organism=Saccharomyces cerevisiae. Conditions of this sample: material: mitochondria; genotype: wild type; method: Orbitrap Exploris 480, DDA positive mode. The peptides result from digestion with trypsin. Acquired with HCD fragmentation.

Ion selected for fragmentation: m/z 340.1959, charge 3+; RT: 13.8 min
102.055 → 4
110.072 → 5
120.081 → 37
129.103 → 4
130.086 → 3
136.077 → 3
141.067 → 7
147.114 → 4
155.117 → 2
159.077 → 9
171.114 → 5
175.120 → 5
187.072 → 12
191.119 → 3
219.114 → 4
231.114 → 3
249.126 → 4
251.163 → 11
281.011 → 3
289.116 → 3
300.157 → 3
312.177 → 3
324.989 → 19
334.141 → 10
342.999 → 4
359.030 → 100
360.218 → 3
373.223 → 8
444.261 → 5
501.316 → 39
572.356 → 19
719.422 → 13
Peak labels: {"102.055": "E immonium", "120.081": "F immonium", "129.103": "y1-H2O+", "130.086": "y1-NH3+", "147.114": "y1+", "171.114": "b2+", "251.163": "y4++", "300.157": "b3+", "334.141": "internal GEF", "360.218": "y6++", "501.316": "y4+", "572.356": "y5+", "719.422": "y6+"}
Putative peptide: LGEFAPTRK
Posterior probability: 99%
Next best: none
PTMs: none
Molecular formula: C46H75N13O13
Intensity explained: 44%
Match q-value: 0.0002
Organism: Saccharomyces cerevisiae
Order not shown by the fragments: L1-G2, P6-R8